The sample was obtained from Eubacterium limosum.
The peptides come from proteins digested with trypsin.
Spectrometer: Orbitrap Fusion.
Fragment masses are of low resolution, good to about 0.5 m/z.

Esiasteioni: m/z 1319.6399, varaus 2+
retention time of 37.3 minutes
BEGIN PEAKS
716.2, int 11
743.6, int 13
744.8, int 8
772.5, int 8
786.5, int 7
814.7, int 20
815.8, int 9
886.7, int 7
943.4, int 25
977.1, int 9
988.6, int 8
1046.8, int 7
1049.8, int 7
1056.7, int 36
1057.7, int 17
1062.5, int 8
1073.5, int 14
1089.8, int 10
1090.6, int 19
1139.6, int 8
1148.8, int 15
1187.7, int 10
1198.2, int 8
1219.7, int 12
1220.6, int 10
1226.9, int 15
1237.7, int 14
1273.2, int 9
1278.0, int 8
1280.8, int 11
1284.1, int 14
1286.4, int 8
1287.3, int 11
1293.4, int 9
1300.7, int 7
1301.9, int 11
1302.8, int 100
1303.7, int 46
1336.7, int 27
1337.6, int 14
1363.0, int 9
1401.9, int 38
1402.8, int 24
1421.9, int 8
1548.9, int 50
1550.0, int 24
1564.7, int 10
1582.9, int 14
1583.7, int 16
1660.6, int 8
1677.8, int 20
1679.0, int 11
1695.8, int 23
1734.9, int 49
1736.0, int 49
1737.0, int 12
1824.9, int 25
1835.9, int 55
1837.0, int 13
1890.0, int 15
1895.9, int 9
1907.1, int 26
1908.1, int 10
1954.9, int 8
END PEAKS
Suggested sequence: DAGVGFNAATGEFVN[+0.9840]MIEAGIIDPTK (prob. 0.98)
Chemical formula: C116H180N28O40S | Theoretical neutral mass: 2637.2632 Da | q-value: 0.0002 | Observed mass: 2637.265 Da
Identified fragments: 743.6 y7+ | 744.8 y7+ isotope | 786.5 b9-NH3+ | 814.7 y8+ | 815.8 y8+ isotope | 886.7 b10-H2O+ | 943.4 b11-H2O+ or y9+ | 1046.8 y20++ | 1056.7 y10+ | 1057.7 y10+ isotope | 1062.5 a12+ | 1073.5 b12-NH3+ | 1090.6 b12+ | 1148.8 y22++ | 1187.7 y11+ | 1198.2 y23++ | 1219.7 b13-H2O+ | 1226.9 y24++ | 1237.7 b13+ | 1302.8 y12+ | 1303.7 y12+ isotope | 1336.7 b14+ | 1337.6 b14+ isotope | 1401.9 y13+ | 1402.8 y13+ isotope | 1548.9 y14+ | 1550.0 y14+ isotope | 1564.7 b16-H2O+ | 1582.9 b16+ | 1583.7 b16+ isotope | 1677.8 y15+ or b17-H2O+ | 1695.8 b17+ | 1734.9 y16+ | 1736.0 y16+ isotope | 1824.9 b18+ | 1835.9 y17+ | 1837.0 y17+ isotope | 1890.0 y18-NH3+ | 1895.9 b19+ | 1907.1 y18+ | 1908.1 y18+ isotope